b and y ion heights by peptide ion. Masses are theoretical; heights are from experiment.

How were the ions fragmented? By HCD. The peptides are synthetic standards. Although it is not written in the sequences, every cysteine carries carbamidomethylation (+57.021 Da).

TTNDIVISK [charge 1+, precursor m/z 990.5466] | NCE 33
147.113	6	y(1)
203.103	12	b(2)
234.145	25	y(2)
317.146	5	b(3)
347.229	32	y(3)
432.173	100	b(4)
446.297	35	y(4)
545.257	45	b(5)
559.381	13	y(5)
644.325	36	b(6)
788.451	6	y(7)

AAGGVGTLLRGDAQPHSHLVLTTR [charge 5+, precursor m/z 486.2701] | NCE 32
143.081	20	b(2)
175.119	5	y(1)
200.103	2	b(3)
245.653	1	y(4)^2
257.124	2	b(4)
276.167	1	y(2)
355.205	1	y(9)^3
356.193	1	b(5)
377.214	7	y(3)
387.556	1	y(10)^3
420.259	3	y(7)^2
463.775	5	y(8)^2
490.298	18	y(4)
532.304	3	y(9)^2
563.304	2	y(15)^3
580.830	18	y(10)^2
589.367	13	y(5)
600.999	6	y(16)^3
627.346	1	b(8)
638.694	11	y(17)^3
672.376	15	y(18)^3
680.378	7	y(12)^2
691.383	100	y(19)^3
702.451	9	y(6)
724.406	7	y(20)^3
743.413	6	y(21)^3
762.421	7	y(22)^3
766.402	2	y(14)^2
839.510	8	y(7)
926.542	11	y(8)
1063.601	2	y(9)
1160.653	2	y(10)

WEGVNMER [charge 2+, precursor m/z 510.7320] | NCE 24
175.119	4	y(1)
304.162	2	y(2)
316.129	25	b(2)
373.151	4	b(3)
435.202	3	y(3)
472.219	2	b(4)
549.245	16	y(4)
648.313	7	y(5)
705.335	100	y(6)
834.377	29	y(7)

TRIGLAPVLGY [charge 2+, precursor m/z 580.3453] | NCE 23
182.081	35	y(1)
239.103	87	y(2)
258.156	4	b(2)
352.187	50	y(3)
355.221	16	b(7)^2
371.240	1	b(3)
404.756	27	b(8)^2
428.262	1	b(4)
451.255	1	y(4)
461.298	56	b(9)^2
489.808	66	b(10)^2
541.346	14	b(5)
548.308	46	y(5)
612.383	58	b(6)
619.345	11	y(6)
709.436	1	b(7)
732.429	1	y(7)
789.451	1	y(8)
808.504	100	b(8)
902.535	4	y(9)
921.588	82	b(9)
978.609	31	b(10)

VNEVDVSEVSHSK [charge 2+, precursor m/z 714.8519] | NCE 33
147.113	3	y(1)
214.119	69	b(2)
234.145	11	y(2)
343.161	100	b(3)
371.204	20	y(3)
387.193	1	y(7)^2
436.727	1	y(8)^2
442.230	9	b(4)
458.236	30	y(4)
543.775	4	y(10)^2
557.257	8	b(5)
557.304	12	y(5)
608.296	5	y(11)^2
656.325	5	b(6)
665.318	10	y(12)^2
686.347	12	y(6)
773.379	66	y(7)
872.447	33	y(8)
971.468	1	b(9)
987.474	92	y(9)
1086.543	41	y(10)
1215.585	26	y(11)
1329.628	4	y(12)

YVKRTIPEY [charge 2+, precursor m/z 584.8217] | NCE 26
182.081	12	y(1)
263.139	8	b(2)
311.124	3	y(2)
381.237	2	b(6)^2
408.177	79	y(3)
429.763	13	b(7)^2
453.756	11	y(7)^2
494.285	56	b(8)^2
503.290	19	y(8)^2
521.261	2	y(4)
547.335	3	b(4)
648.383	5	b(5)
761.467	100	b(6)
778.409	6	y(6)
858.520	1	b(7)
906.504	28	y(7)
987.562	19	b(8)
1005.573	5	y(8)

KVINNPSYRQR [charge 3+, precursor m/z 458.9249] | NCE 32
175.119	3	y(1)
228.171	1	b(2)
303.178	1	y(2)
341.255	1	b(3)
403.717	6	y(6)^2
460.738	4	y(7)^2
517.760	21	y(8)^2
569.341	1	b(5)
574.302	100	y(9)^2
622.342	1	y(4)
623.836	80	y(10)^2
806.427	2	y(6)
920.470	1	y(7)
1034.513	1	y(8)

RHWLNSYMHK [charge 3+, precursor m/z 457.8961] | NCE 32
147.113	37	y(1)
147.587	7	b(2)^2
208.110	2	y(3)^2
240.627	59	b(3)^2
284.172	43	y(2)
294.167	100	b(2)
297.169	9	b(4)^2
333.157	2	y(5)^2
354.190	20	b(5)^2
390.179	1	y(6)^2
397.706	12	b(6)^2
415.212	20	y(3)
480.247	79	b(3)
578.276	10	y(4)
593.331	18	b(4)
613.288	2	b(9)^2
665.308	20	y(5)
707.374	6	b(5)
779.350	33	y(6)
794.406	7	b(6)
892.435	6	y(7)
957.469	5	b(7)
1088.509	5	b(8)

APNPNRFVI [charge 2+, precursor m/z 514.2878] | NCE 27
132.102	10	y(1)
169.097	13	b(2)
231.170	3	y(2)
283.140	10	b(3)
325.672	1	b(6)^2
373.221	11	y(6)^2
380.193	1	b(4)
399.206	12	b(7)^2
430.243	6	y(7)^2
448.741	27	b(8)^2
478.769	60	y(8)^2
534.340	2	y(4)
648.383	4	y(5)
650.337	3	b(6)
745.436	100	y(6)
797.405	8	b(7)
859.478	44	y(7)
896.474	9	b(8)
956.531	3	y(8)

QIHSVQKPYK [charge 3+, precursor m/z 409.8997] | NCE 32
147.113	36	y(1)
204.118	14	y(3)^2
268.166	3	y(4)^2
310.176	33	y(2)
379.209	5	b(3)
407.229	100	y(3)
425.245	4	y(7)^2
466.241	2	b(4)
493.775	21	y(8)^2
535.324	20	y(4)
565.309	11	b(5)
663.382	13	y(5)
693.368	4	b(6)
762.451	6	y(6)
849.483	14	y(7)

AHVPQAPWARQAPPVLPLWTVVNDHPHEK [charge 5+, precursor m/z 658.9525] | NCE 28
147.113	11	y(1)
209.103	50	b(2)
302.664	5	b(6)^2
308.172	90	b(3)
324.167	6	y(5)^2
381.680	5	y(6)^2
413.214	9	y(3)
414.888	4	b(11)^3
438.567	20	b(12)^3
470.918	8	b(13)^3
488.236	6	y(8)^2
510.267	37	y(4)
524.604	14	y(13)^3
537.770	4	y(9)^2
588.294	11	y(10)^2
604.320	15	b(6)
621.828	13	b(11)^2
647.326	20	y(5)
657.347	100	b(12)^2
660.023	25	y(17)^3
681.333	31	y(11)^2
705.873	14	b(13)^2
726.388	12	y(19)^3
737.875	11	y(12)^2
739.741	7	b(20)^3
754.399	7	b(14)^2
762.353	10	y(6)
772.764	6	b(21)^3
786.402	33	y(13)^2
803.934	58	b(15)^2
842.944	6	y(14)^2
860.476	39	b(16)^2
876.396	13	y(7)
975.464	15	y(8)
1175.580	9	y(10)
1313.686	8	b(12)

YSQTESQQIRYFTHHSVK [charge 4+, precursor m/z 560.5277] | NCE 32
147.113	26	y(1)
235.640	8	y(4)^2
246.181	3	y(2)
251.103	37	b(2)
304.169	2	y(5)^2
333.213	23	y(3)
470.272	25	y(4)
515.276	6	y(12)^3
544.286	28	y(13)^3
587.301	3	y(14)^3
587.809	18	y(9)^2
607.331	10	y(5)
620.983	21	y(15)^3
644.352	17	y(10)^2
663.669	3	y(16)^3
692.680	3	y(17)^3
708.379	41	y(6)
708.381	41	y(11)^2
772.410	20	y(12)^2
815.926	100	y(13)^2
855.447	3	y(7)
880.447	52	y(14)^2
930.971	72	y(15)^2
1018.510	3	y(8)

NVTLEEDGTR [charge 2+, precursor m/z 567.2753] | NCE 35
175.119	21	y(1)
214.119	25	b(2)
276.167	1	y(2)
315.166	9	b(3)
333.188	40	y(3)
448.215	9	y(4)
577.258	20	y(5)
706.300	38	y(6)
819.384	35	y(7)
920.432	100	y(8)
1019.500	2	y(9)